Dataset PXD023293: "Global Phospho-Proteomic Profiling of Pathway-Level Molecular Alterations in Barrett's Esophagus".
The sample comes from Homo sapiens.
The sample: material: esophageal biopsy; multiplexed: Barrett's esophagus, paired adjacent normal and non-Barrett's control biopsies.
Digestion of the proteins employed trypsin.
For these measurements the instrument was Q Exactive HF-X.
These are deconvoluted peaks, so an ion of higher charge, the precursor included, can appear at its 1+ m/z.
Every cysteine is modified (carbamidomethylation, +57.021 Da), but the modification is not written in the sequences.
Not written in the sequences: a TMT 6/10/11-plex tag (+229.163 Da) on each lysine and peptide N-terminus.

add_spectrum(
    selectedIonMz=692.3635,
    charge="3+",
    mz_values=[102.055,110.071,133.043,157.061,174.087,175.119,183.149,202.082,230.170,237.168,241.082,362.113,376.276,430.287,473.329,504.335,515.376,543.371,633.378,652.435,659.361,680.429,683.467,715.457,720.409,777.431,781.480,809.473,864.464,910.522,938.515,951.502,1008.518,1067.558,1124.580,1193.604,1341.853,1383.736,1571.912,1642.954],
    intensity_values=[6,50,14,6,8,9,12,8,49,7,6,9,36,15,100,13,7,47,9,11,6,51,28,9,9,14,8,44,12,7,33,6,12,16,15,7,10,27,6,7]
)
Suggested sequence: LSLHEEEGSSGSEQK, probability 0.99
Elemental formula: C81[13C]8H145N21[15N]2O33; Monoisotopic mass: 2074.0584 Da; Precursor error: +4.9 ppm; Intensity explained: 64%; Backbone bonds with an ion: 13 of 14; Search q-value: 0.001; Species: Homo sapiens
Labelled peaks: {"imm. E": 102.055, "imm. H": 110.071, "intact tag": 230.170, "y1": 376.276, "b2": 430.287, "y2": 504.335, "a3": 515.376, "b3": 543.371, "y3": 633.378, "a4": 652.435, "b4": 680.429, "y4": 720.409, "y5": 777.431, "a5": 781.480, "b5": 809.473, "y6": 864.464, "a6": 910.522, "b6": 938.515, "y7": 951.502, "y8": 1008.518, "b7": 1067.558, "b8": 1124.580, "b9-H2O": 1193.604}